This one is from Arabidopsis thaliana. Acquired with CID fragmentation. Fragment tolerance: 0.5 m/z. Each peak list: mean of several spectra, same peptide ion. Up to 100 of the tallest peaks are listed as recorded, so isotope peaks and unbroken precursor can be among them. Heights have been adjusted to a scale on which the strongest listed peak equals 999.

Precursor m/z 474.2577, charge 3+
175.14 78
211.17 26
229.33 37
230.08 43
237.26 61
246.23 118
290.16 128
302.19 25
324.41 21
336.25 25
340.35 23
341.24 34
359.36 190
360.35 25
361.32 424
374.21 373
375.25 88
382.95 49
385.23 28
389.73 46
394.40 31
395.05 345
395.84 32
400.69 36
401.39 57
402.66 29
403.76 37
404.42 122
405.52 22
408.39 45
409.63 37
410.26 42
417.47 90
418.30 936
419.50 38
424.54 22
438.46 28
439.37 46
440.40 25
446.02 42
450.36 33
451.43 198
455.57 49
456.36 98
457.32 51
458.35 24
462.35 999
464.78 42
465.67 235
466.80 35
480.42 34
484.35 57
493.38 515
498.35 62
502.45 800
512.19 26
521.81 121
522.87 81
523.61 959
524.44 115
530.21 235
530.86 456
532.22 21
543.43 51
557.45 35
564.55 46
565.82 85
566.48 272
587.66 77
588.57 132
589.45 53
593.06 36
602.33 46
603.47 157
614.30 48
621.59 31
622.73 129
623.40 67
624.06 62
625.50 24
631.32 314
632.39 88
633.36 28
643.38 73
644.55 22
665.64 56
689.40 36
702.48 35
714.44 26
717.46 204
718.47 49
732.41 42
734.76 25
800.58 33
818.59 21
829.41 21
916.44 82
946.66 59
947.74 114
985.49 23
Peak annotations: 418.30 [b(1)+] | 502.45 [y(9)++] | 530.86 [b(7)++] | 361.32 [y(3)+] | 566.48 [b(8)++] | 603.47 [y(5)+] | 290.16 [y(2)+] | 947.74 [b(6)+] | 456.36 [y(4)-H2O+] | 175.14 [y(1)+] | 732.41 [y(6)+] | 818.59 [b(5)+]
Hits:
  (itraq8)-IPSSEEIADR | 0.90
  (itraq8)-IPSTDEIADR | 0.05
Modifications: an iTRAQ 8-plex tag on the N-terminus
Formula: C53[13C]7H101N16[15N]O22
Calculated monoisotopic mass: 1419.7512 Da
Matched intensity: 30%
Cleavages seen: 7 of 9
Taxon: Arabidopsis thaliana
Order not shown by the fragments: P2-S4